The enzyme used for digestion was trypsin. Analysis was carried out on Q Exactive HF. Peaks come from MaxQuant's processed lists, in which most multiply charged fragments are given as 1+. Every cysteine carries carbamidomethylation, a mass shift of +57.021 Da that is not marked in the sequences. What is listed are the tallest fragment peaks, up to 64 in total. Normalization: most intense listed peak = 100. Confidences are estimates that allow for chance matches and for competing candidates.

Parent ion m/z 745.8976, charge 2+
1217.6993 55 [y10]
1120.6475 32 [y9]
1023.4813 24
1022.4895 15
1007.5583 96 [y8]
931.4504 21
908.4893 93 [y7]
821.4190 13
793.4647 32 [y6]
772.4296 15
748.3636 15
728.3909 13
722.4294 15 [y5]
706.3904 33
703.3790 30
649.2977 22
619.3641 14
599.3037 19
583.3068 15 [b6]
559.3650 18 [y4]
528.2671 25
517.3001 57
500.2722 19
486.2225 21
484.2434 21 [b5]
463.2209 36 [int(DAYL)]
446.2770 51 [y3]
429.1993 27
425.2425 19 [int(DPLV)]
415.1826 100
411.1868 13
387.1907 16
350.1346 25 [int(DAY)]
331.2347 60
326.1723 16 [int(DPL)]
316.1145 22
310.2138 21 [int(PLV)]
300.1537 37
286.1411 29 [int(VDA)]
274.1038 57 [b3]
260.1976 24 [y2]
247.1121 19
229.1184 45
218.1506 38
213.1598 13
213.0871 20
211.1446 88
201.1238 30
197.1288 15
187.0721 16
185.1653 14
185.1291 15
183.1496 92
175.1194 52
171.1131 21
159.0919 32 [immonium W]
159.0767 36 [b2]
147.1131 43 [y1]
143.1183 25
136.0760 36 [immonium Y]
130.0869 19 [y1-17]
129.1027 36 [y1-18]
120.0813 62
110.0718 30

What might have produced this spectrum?
TGDPLVDAYLWIK
Estimated probability: 99%
Runners-up: none in contention

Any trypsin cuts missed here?
None were missed.

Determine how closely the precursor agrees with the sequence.
The calculated value is m/z 745.8981, and the resulting error is -0.7 ppm.

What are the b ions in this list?
b2, b3, b5 and b6.